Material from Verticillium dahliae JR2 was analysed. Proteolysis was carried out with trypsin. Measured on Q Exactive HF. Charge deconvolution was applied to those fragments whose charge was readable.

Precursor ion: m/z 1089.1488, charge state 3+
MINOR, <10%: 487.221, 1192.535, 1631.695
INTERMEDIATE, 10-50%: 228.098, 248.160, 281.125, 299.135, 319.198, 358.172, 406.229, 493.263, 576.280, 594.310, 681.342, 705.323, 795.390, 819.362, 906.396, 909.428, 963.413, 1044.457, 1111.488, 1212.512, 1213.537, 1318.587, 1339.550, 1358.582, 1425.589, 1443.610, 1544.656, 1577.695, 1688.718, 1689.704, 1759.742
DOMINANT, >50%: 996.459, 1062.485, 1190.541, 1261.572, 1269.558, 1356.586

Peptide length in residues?
Residues: 35.

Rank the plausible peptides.
KGGDFAENSGVQAGSTAGSTSSGTDSNNSTSSATK, probability 0.99

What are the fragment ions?
y2 at 248.160, y3 at 319.198, y4 at 406.229, y5 at 493.263, y6 at 594.310, y7 at 681.342, y8 at 795.390, y9 at 909.428, y10 at 996.459, y11 at 1111.488, y13 at 1269.558, y14 at 1356.586, y15 at 1443.610, y16 at 1544.656, y17 at 1631.695, y18 at 1688.718, y19 at 1759.742, b4 at 358.172, b6 at 576.280, b7 at 705.323, b8 at 819.362, b9 at 906.396, b10 at 963.413, b11 at 1062.485, b12 at 1190.541, b13 at 1261.572, b14 at 1318.587, b17 at 1577.695, y14-NH3 at 1339.550, y15-H2O at 1425.589

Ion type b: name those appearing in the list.
b4, b6, b7, b8, b9, b10, b11, b12, b13, b14 and b17.

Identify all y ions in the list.
y2, y3, y4, y5, y6, y7, y8, y9, y10, y11, y13, y14, y15, y16, y17, y18 and y19.

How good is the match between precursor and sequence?
Expected m/z 1089.1490; deviation -0.1 ppm.

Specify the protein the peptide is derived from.
Uncharacterized protein (BJF96_g9217, A0AA44WB42), residues 37 to 71.